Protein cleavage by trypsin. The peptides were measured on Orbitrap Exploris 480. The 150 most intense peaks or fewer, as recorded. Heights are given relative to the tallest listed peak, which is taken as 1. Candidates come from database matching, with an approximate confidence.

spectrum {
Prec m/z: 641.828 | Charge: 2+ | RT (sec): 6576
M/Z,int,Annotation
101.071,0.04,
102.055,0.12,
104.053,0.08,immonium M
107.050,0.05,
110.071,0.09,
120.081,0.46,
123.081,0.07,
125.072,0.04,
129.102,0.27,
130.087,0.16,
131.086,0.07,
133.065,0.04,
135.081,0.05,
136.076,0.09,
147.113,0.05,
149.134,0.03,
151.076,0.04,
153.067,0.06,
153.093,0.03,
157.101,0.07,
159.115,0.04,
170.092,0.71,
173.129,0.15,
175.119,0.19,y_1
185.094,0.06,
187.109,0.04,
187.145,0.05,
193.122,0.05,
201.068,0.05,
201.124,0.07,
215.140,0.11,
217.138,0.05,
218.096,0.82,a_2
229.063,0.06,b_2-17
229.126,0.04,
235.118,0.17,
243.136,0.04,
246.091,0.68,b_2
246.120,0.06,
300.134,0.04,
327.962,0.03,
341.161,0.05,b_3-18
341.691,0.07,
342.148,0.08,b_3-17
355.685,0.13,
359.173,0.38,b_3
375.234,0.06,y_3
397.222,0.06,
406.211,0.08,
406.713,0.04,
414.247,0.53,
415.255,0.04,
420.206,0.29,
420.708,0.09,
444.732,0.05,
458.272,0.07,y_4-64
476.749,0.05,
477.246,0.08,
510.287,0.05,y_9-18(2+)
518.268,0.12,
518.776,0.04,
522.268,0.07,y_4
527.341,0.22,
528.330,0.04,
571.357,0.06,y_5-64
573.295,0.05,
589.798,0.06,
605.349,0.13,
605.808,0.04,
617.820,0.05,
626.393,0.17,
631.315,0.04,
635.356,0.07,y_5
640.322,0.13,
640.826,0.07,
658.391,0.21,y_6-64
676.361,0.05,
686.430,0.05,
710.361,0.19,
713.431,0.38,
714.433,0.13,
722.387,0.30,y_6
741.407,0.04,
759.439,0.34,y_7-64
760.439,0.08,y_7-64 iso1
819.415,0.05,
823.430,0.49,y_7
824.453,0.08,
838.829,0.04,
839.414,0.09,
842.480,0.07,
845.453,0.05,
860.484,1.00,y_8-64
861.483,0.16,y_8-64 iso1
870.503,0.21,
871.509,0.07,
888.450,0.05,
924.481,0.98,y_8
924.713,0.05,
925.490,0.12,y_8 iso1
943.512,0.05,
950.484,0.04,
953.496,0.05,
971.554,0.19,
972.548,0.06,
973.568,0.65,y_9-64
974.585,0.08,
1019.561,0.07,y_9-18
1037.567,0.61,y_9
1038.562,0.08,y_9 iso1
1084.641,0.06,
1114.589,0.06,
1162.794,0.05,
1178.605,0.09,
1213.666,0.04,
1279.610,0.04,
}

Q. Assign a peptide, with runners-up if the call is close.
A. NMLTTSLM[Oxidation]SIR
Reliability: 99%
Competing matches: nothing close

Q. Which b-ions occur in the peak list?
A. b2 and b3.

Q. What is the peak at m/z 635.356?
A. m/z 635.356 represents y_5, namely the last 5 residues (LMSIR), charge 1+.

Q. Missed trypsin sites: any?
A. Missed sites: 0.